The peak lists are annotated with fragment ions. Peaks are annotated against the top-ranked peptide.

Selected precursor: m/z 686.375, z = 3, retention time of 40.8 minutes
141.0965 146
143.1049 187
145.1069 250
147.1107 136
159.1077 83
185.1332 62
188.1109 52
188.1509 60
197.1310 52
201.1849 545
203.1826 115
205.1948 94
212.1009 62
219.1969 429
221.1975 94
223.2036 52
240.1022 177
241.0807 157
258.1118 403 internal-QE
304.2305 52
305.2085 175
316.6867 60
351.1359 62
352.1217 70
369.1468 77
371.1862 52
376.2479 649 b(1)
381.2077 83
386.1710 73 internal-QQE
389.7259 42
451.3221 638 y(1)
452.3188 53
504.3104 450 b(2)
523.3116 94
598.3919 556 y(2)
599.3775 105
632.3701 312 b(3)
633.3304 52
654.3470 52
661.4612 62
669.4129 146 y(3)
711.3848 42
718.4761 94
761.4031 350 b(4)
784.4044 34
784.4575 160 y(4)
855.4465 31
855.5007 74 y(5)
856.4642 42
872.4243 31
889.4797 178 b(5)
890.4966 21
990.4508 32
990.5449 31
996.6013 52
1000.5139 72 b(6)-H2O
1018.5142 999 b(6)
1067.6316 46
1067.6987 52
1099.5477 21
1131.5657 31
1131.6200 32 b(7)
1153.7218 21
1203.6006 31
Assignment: [+304.2054]-AQQEQELAADAFK[+304.2054]
Match confidence: 99%
Theoretical neutral mass: 2056.1050 Da | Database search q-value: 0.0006 | Taxon: Homo sapiens | Order not shown by the fragments: none

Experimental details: The biological source of the sample is Homo sapiens. Peptides were produced with trypsin as the protease. MS used: TripleTOF 5600.